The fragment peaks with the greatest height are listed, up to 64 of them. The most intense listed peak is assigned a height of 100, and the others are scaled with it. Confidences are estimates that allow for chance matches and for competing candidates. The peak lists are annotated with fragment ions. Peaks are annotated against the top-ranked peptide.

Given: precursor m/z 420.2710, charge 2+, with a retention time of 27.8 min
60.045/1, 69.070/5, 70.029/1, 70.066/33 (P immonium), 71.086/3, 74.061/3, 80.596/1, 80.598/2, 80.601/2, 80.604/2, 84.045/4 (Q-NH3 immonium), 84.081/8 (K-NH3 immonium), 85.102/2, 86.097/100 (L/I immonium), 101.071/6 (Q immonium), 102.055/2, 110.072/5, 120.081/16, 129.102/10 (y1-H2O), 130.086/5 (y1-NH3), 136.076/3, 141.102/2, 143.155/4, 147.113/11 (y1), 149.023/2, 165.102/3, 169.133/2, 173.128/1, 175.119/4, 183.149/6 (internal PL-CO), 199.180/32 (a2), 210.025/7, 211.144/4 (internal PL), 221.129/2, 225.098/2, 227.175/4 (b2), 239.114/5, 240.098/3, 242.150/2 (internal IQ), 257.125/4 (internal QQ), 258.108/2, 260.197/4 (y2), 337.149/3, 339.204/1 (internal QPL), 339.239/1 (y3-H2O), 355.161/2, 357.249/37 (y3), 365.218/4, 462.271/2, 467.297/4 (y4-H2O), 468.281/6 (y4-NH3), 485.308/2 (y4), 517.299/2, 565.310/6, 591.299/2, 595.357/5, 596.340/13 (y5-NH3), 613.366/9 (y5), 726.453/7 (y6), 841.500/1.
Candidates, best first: {"IIQQPLK": "99%"}
Chemical formula: C39H70N10O10 | Theoretical neutral mass: 838.5276 Da | Precursor error: -0.2 ppm | Share of listed intensity explained: 73% | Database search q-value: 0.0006 | Taxon: Schistosoma mansoni | Neutral mass: 838.527 Da | Order not shown by the fragments: none

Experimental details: The material is from Schistosoma mansoni. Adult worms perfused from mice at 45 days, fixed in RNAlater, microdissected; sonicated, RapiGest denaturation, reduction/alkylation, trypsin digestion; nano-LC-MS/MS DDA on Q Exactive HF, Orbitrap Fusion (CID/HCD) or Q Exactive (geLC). Proteolysis: trypsin.